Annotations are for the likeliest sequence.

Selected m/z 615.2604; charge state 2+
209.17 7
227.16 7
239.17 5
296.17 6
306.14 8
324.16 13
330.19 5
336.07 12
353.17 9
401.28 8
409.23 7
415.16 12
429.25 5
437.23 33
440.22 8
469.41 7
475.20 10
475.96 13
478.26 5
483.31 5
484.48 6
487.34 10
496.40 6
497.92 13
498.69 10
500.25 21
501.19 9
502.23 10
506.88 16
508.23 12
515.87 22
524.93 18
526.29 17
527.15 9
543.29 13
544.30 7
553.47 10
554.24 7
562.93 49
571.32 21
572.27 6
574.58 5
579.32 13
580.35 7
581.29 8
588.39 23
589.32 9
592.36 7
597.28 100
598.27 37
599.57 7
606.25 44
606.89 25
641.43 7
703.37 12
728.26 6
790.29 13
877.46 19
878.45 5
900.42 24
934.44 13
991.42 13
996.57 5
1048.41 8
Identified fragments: 562.93 y14-H2O++, 606.25 prec-H2O++, 877.46 b11, 524.93 b14++, 991.42 b13, 543.29 y13++, 934.44 b12, 790.29 b10, 703.37 b9, 502.23 b6, 353.17 y4, 440.22 y5, 1048.41 b14, 296.17 y3, 728.26 y9, 239.17 y2, 878.45 b11 isotope
Candidates, best first:
* SGGGSRGGSSSGGGY (very high, 99%)
Formula: C46H72N18O22
Monoisotopic mass: 1228.5069 Da
Mass error: -0.5 ppm
Bond coverage: 8 of 14
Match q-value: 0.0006
Protein match: Keratin, type II cytoskeletal 2 epidermal (KRT2, P35908)
Protein positions: 598-612
Taxon: Homo sapiens
Precursor neutral mass: 1228.506 Da
Cleavage: one end was not made by the enzyme
Order taken from the database: S1-G2, G3-R6, G7-S9

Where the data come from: Material from Homo sapiens was analysed. Proteolysis: chymotrypsin. The peptide ions were fragmented by CID. Expect fragment mass errors of up to 0.5 m/z.